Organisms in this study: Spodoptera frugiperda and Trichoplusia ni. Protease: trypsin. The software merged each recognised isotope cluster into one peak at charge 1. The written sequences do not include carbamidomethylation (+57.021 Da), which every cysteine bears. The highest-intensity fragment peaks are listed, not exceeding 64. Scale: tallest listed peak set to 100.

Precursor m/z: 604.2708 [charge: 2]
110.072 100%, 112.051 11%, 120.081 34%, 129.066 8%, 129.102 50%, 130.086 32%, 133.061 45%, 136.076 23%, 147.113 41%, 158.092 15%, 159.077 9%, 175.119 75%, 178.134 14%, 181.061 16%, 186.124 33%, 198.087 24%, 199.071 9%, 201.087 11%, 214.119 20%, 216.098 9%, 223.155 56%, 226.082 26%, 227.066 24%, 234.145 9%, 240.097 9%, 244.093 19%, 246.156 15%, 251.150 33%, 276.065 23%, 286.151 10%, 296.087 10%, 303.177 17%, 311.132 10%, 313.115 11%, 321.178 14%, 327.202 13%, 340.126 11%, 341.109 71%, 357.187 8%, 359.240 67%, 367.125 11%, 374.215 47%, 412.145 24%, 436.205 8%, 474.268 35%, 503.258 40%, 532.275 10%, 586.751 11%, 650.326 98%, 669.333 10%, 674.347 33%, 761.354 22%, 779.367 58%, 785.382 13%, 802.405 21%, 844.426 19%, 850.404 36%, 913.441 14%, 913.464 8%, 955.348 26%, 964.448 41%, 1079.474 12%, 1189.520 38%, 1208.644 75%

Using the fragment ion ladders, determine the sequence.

The precursor appears at m/z 604.2708 with charge 2+; its neutral mass is 1206.527 Da.

y ladder from the C-terminus, baseline water + proton = 19.018:
y1 175.119: +156.101 = R
y2 303.177: +128.058 = Q
y3 374.215: +71.038 = A
y4 503.258: +129.043 = E
y5 650.326: +147.068 = F
y6 779.367: +129.041 = E
y7 850.404: +71.037 = A
y8 964.448: +114.044 = N
y9 1079.474: +115.026 = D
Last y ion to MH+: 128.06 = Q

Peptide matched to the spectrum: QDNAEFEAQR, computed mass 1206.527 Da.

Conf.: very strong
Fragment matches:
y5 650.326
y1 175.119
b3-NH3 341.109
y6 779.367
y3 374.215
y8 964.448
y4 503.258
y7 850.404
immonium F 120.081
b2-H2O 226.082
b4-NH3 412.145
b2-NH3 227.066
y6-H2O 761.354
b2 244.093
y2 303.177
y1-NH3 158.092
y9 1079.474
b3-H2O 340.126
y2-NH3 286.151
a2 216.098
y3-NH3 357.187